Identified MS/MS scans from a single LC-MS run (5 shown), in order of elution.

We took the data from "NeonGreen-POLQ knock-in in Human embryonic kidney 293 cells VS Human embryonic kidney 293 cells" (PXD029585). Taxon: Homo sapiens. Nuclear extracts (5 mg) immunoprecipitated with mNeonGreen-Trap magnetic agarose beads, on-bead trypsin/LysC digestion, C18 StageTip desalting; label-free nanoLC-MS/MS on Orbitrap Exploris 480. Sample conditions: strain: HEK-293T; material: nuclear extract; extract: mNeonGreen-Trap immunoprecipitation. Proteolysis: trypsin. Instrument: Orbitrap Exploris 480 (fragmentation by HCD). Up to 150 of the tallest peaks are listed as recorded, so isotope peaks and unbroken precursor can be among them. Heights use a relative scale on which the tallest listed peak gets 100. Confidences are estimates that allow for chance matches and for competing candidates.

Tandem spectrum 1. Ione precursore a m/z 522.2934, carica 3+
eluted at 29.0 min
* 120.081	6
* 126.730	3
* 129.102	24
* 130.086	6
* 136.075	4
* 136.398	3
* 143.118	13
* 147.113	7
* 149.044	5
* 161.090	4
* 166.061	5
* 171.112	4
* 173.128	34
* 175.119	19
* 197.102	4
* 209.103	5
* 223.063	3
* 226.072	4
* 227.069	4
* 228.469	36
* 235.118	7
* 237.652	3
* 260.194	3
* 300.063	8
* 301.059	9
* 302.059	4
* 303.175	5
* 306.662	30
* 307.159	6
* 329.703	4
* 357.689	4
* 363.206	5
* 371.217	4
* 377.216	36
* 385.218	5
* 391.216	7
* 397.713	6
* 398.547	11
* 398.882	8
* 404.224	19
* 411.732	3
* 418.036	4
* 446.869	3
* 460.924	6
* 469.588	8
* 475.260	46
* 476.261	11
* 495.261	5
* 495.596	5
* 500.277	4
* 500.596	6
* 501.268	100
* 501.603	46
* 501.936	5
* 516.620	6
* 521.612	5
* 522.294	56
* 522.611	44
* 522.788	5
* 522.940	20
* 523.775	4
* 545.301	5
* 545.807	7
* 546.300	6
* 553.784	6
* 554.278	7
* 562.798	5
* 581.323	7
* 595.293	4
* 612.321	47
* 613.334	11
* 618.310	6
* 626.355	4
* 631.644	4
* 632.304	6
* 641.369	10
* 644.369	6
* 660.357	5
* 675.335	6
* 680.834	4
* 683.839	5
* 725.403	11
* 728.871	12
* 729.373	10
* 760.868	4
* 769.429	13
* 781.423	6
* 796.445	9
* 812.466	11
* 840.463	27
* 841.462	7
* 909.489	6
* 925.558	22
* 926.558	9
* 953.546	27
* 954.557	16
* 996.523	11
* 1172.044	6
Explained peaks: 143.118 (a2); 171.112 (b2); 175.119 (y1); 303.175 (y3); 306.662 (y6 2+); 363.206 (y7 2+); 385.218 (b8 2+); 404.224 (y4); 411.732 (b9-H2O 2+); 475.260 (y5); 476.261 (y5 iso1); 516.620 (p-NH3 3+); 522.294 (p 3+); 545.807 (b11 2+); 581.323 (b12 2+); 595.293 (y6-NH3); 612.321 (y6); 641.369 (b7); 660.357 (b14 2+); 725.403 (y7); 769.429 (b8); 796.445 (y8); 812.466 (a9); 840.463 (b9); 841.462 (b9 iso1); 925.558 (a10); 926.558 (a10 iso1); 953.546 (b10); 954.557 (b10 iso1)
Interpretation: GIGRGTVQALHATGAR
Confidence in the match: 0.99

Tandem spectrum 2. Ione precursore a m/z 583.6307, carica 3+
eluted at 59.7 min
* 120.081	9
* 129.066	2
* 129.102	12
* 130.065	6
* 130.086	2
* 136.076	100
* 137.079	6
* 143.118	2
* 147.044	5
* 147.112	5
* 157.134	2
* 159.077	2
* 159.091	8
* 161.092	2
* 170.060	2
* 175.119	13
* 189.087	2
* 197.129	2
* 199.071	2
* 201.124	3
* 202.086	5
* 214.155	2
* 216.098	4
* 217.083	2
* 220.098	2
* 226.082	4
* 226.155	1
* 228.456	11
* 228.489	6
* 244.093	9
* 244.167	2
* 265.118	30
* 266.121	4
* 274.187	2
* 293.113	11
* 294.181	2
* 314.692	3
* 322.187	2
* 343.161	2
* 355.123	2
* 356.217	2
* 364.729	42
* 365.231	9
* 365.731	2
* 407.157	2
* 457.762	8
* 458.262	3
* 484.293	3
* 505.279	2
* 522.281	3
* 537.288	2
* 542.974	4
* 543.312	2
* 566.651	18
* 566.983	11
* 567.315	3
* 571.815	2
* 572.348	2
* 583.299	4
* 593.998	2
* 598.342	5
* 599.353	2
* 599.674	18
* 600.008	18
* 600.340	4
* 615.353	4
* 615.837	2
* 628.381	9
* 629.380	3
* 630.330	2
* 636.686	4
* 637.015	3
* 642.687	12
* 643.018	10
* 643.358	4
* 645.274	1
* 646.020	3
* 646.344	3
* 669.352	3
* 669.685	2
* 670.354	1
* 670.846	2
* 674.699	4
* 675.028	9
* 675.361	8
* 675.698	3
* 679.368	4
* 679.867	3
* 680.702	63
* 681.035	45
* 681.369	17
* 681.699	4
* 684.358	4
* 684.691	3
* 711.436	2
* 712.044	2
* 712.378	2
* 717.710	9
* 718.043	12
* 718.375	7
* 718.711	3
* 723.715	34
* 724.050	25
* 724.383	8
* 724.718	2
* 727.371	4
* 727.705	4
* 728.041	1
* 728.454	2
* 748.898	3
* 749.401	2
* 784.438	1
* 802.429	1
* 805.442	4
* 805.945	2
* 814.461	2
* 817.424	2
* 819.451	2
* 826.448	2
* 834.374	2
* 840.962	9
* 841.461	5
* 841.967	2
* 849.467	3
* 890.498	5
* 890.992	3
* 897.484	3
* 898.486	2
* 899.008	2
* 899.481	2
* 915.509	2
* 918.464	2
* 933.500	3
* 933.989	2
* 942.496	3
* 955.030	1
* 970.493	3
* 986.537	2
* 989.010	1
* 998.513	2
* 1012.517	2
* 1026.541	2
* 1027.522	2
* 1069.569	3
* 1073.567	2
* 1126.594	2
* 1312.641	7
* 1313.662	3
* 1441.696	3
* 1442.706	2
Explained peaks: 159.091 (imm(W)); 175.119 (y1); 274.187 (y2); 314.692 (y5 2+); 537.288 (y9 2+); 628.381 (y5); 629.380 (y5 iso1); 630.330 (y10 2+); 814.461 (y6); 834.374 (b7); 897.484 (y7-H2O); 898.486 (y7-H2O iso1); 915.509 (y7); 986.537 (y8); 1073.567 (y9)
Interpretation: QTLM[Oxidation]WSATWPKEVR
Confidence in the match: 0.90

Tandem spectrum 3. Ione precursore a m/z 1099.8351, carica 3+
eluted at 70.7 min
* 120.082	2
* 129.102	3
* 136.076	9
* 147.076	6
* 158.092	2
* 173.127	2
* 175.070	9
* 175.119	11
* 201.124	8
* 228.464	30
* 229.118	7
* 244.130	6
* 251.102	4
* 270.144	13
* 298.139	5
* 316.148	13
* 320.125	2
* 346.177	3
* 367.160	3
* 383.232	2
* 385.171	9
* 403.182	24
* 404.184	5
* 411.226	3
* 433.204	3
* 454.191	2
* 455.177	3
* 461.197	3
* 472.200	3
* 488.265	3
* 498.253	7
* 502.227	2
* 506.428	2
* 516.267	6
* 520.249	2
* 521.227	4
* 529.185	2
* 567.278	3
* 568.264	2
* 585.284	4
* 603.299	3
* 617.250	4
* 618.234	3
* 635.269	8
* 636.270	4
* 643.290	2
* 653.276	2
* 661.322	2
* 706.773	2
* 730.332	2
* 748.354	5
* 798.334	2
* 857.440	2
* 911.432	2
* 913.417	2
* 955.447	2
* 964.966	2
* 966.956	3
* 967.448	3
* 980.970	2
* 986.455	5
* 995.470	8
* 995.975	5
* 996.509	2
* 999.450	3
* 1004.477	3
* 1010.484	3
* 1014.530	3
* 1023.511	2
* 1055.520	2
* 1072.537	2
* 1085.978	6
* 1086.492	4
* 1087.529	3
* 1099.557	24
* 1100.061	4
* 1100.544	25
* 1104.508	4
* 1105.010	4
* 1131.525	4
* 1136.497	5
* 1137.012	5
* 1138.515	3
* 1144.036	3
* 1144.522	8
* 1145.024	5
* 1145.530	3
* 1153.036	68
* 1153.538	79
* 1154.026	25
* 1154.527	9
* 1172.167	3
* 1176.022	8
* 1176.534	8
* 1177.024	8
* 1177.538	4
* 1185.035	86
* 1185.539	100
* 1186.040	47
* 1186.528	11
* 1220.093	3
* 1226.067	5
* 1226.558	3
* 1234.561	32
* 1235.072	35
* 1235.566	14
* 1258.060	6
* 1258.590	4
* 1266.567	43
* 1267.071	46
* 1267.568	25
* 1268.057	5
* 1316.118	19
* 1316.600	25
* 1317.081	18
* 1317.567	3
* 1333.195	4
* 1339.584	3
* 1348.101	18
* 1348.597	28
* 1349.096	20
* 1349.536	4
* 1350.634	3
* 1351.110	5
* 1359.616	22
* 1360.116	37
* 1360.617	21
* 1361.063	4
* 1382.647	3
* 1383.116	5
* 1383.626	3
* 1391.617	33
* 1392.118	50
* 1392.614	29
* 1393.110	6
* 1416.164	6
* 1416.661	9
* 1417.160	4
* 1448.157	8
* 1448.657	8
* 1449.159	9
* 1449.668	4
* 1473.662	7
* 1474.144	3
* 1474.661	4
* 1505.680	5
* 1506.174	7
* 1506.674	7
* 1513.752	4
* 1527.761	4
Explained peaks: 120.082 (imm(F)); 136.076 (imm(Y)); 147.076 (a2); 158.092 (y1-NH3); 173.127 (internal SL-CO); 175.070 (b2); 175.119 (y1); 201.124 (internal SL); 229.118 (internal LD); 251.102 (internal SY); 270.144 (b3-H2O); 298.139 (internal SLD-H2O); 316.148 (internal SLD); 385.171 (b4-H2O); 403.182 (b4); 404.184 (b4 iso1); 498.253 (b5-H2O); 516.267 (b5); 585.284 (b6-H2O); 603.299 (b6); 748.354 (b7-H2O); 955.447 (y17 2+); 1085.978 (y20 2+); 1104.508 (y21-CH4SO 2+); 1105.010 (y21-CH4SO 2+ iso1); 1136.497 (y21 2+); 1153.036 (y22-CH4SO 2+); 1153.538 (y22-CH4SO 2+ iso1); 1176.022 (y22-H2O 2+); 1176.534 (y22-H2O 2+ iso1); 1185.035 (y22 2+); 1185.539 (y22 2+ iso1); 1186.040 (y22 2+ iso2); 1258.060 (y23-NH3 2+); 1266.567 (y23 2+); 1267.071 (y23 2+ iso1); 1267.568 (y23 2+ iso2); 1339.584 (y24-NH3 2+); 1348.101 (y24 2+); 1348.597 (y24 2+ iso1); 1349.096 (y24 2+ iso2); 1359.616 (y25-CH4SO 2+); 1360.116 (y25-CH4SO 2+ iso1); 1360.617 (y25-CH4SO 2+ iso2); 1383.116 (y25-NH3 2+); 1383.626 (y25-NH3 2+ iso1); 1391.617 (y25 2+); 1392.118 (y25 2+ iso1); 1392.614 (y25 2+ iso2); 1393.110 (y25 2+ iso3); 1416.164 (y26-CH4SO 2+); 1416.661 (y26-CH4SO 2+ iso1); 1417.160 (y26-CH4SO 2+ iso2); 1448.157 (y26 2+); 1448.657 (y26 2+ iso1); 1449.159 (y26 2+ iso2); 1449.668 (y26 2+ iso3); 1505.680 (y27 2+); 1506.174 (y27 2+ iso1); 1506.674 (y27 2+ iso2)
Interpretation: SSLDLSYYPTSSSTSFM[Oxidation]SSSSSSSSWLTRR
Confidence in the match: 0.90

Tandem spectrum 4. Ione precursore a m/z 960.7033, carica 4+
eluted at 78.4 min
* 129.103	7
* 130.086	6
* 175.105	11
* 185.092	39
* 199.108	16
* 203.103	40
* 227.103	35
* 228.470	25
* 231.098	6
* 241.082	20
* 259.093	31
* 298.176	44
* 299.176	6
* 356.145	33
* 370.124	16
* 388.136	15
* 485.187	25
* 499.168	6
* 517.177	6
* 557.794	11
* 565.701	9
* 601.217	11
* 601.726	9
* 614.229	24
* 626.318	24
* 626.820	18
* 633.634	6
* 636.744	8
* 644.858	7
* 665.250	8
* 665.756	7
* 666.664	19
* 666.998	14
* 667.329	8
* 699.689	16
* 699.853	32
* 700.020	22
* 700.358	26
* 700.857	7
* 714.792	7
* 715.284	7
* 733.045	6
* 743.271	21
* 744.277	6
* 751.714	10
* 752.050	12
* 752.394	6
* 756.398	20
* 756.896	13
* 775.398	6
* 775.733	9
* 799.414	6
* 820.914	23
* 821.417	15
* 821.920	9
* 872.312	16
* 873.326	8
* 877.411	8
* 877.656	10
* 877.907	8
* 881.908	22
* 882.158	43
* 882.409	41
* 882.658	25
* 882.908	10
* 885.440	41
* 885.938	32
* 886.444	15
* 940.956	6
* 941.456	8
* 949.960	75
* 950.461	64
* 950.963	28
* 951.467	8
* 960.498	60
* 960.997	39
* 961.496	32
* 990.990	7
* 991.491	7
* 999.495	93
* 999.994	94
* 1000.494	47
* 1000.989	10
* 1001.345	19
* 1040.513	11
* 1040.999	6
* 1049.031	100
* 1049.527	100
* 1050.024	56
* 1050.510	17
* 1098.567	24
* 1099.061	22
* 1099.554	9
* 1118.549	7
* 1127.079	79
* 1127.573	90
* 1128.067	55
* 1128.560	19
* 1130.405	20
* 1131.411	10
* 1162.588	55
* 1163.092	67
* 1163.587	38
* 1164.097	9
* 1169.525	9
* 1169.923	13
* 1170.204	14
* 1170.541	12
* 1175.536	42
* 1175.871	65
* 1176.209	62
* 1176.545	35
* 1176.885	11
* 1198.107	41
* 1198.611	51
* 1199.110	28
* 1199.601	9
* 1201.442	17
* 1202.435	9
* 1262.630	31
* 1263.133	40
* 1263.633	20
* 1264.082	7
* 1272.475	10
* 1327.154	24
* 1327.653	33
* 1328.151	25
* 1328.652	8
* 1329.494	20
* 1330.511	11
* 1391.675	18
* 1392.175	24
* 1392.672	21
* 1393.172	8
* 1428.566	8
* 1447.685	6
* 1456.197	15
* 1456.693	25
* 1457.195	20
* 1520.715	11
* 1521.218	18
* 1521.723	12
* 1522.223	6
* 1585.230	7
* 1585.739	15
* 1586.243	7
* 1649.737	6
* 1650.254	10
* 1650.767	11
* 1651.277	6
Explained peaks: 175.105 (a2); 185.092 (b2-H2O); 199.108 (internal TP); 203.103 (b2); 227.103 (internal PE); 231.098 (internal EE-CO); 241.082 (internal EE-H2O); 259.093 (internal EE); 298.176 (b3-H2O); 356.145 (internal PEE); 370.124 (internal EEE-H2O); 388.136 (internal EEE); 485.187 (internal PEEE); 517.177 (internal EEEE); 557.794 (y10 2+); 614.229 (internal PEEEE); 626.318 (y11 2+); 626.820 (y11 2+ iso1); 633.634 (y16 3+); 666.664 (y17 3+); 666.998 (y17 3+ iso1); 667.329 (y17 3+ iso2); 699.689 (y18 3+); 699.853 (y12 2+); 700.020 (y18 3+ iso1); 700.358 (y18 3+ iso2); 743.271 (internal PEEEEE); 744.277 (internal PEEEEE iso1); 751.714 (y20 3+); 752.050 (y20 3+ iso1); 756.398 (y13 2+); 756.896 (y13 2+ iso1); 775.398 (y21 3+); 775.733 (y21 3+ iso1); 820.914 (y14 2+); 821.417 (y14 2+ iso1); 821.920 (y14 2+ iso2); 881.908 (y31 4+); 882.158 (y31 4+ iso1); 882.409 (y31 4+ iso2); 882.658 (y31 4+ iso3); 885.440 (y15 2+); 885.938 (y15 2+ iso1); 886.444 (y15 2+ iso2); 940.956 (y16-H2O 2+); 941.456 (y16-NH3 2+); 949.960 (y16 2+); 950.461 (y16 2+ iso1); 950.963 (y16 2+ iso2); 951.467 (y16 2+ iso3); 999.495 (y17 2+); 999.994 (y17 2+ iso1); 1000.494 (y17 2+ iso2); 1000.989 (y17 2+ iso3); 1040.513 (y18-NH3 2+); 1049.031 (y18 2+); 1049.527 (y18 2+ iso1); 1050.024 (y18 2+ iso2); 1098.567 (y19 2+); 1099.061 (y19 2+ iso1); 1099.554 (y19 2+ iso2); 1118.549 (y20-NH3 2+); 1127.079 (y20 2+); 1127.573 (y20 2+ iso1); 1128.067 (y20 2+ iso2); 1128.560 (y20 2+ iso3); 1162.588 (y21 2+); 1163.092 (y21 2+ iso1); 1163.587 (y21 2+ iso2); 1164.097 (y21 2+ iso3); 1175.536 (y31 3+); 1175.871 (y31 3+ iso1); 1176.209 (y31 3+ iso2); 1176.545 (y31 3+ iso3); 1198.107 (y22 2+); 1198.611 (y22 2+ iso1); 1199.110 (y22 2+ iso2); 1262.630 (y23 2+); 1263.133 (y23 2+ iso1); 1263.633 (y23 2+ iso2); 1327.154 (y24 2+); 1327.653 (y24 2+ iso1); 1328.151 (y24 2+ iso2); 1328.652 (y24 2+ iso3); 1391.675 (y25 2+); 1392.175 (y25 2+ iso1); 1392.672 (y25 2+ iso2); 1393.172 (y25 2+ iso3); 1447.685 (y26-NH3 2+); 1456.197 (y26 2+); 1456.693 (y26 2+ iso1); 1457.195 (y26 2+ iso2); 1520.715 (y27 2+); 1521.218 (y27 2+ iso1); 1521.723 (y27 2+ iso2); 1522.223 (y27 2+ iso3); 1585.230 (y28 2+); 1585.739 (y28 2+ iso1); 1586.243 (y28 2+ iso2)
Interpretation: TTIPEEEEEEEEAAGVVVEEELFHQQGTPRASNR
Confidence in the match: 0.99

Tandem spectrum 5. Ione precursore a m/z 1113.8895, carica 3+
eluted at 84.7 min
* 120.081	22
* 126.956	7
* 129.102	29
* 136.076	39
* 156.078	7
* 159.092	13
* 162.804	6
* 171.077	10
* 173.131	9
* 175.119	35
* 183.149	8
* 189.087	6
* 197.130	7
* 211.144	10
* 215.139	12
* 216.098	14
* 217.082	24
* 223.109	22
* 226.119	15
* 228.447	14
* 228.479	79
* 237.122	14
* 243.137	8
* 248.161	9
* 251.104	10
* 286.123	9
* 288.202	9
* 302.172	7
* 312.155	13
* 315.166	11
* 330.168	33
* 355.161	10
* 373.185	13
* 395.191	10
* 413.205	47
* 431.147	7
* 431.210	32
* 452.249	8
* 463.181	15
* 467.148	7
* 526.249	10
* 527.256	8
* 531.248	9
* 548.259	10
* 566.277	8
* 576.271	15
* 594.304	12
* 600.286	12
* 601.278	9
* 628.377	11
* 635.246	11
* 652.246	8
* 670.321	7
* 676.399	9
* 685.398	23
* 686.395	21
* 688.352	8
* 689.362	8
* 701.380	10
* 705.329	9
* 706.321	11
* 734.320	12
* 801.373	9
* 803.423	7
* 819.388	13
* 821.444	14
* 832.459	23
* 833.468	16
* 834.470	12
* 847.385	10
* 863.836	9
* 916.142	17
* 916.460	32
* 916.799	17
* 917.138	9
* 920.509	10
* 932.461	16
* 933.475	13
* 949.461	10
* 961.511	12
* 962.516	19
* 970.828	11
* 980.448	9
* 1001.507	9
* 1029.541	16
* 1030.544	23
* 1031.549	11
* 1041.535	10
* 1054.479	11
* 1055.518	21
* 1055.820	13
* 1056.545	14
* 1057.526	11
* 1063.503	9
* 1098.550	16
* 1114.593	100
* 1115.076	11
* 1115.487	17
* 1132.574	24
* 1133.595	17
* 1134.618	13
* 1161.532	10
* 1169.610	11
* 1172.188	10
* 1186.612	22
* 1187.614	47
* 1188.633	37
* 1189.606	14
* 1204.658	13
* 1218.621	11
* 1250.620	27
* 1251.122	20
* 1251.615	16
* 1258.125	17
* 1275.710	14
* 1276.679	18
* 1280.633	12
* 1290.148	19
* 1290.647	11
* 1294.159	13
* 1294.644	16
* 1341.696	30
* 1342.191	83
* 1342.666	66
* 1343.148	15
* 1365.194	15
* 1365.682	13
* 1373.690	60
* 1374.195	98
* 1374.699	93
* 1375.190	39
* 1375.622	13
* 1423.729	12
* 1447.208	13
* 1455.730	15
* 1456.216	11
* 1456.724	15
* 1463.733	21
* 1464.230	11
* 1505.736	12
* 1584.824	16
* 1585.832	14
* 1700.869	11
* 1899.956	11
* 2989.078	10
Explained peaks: 120.081 (imm(F)); 129.102 (y1-H2O); 136.076 (imm(Y)); 189.087 (a2); 217.082 (b2); 226.119 (internal PAG); 248.161 (y2); 302.172 (a3); 312.155 (b3-H2O); 330.168 (b3); 373.185 (internal PAGF); 413.205 (b4-H2O); 431.210 (b4); 526.249 (y4); 576.271 (b5-H2O); 635.246 (internal PAGFM[Oxidation]D); 801.373 (b8-H2O); 819.388 (b8); 1169.610 (y9); 1187.614 (y20 2+); 1280.633 (y22-H2O 2+); 1294.644 (b23 2+); 1341.696 (y24-CH4SO 2+); 1342.191 (y24-CH4SO 2+ iso1); 1342.666 (b24-NH3 2+); 1365.194 (y24-NH3 2+); 1373.690 (y24 2+); 1374.195 (y24 2+ iso1); 1374.699 (y24 2+ iso2); 1375.190 (y24 2+ iso3); 1505.736 (y26 2+); 1584.824 (y13); 1585.832 (y13 iso1); 1899.956 (y16)
Interpretation: TDITYPAGFM[Oxidation]DVISIDKTGENFRLIYDTK
Confidence in the match: 0.90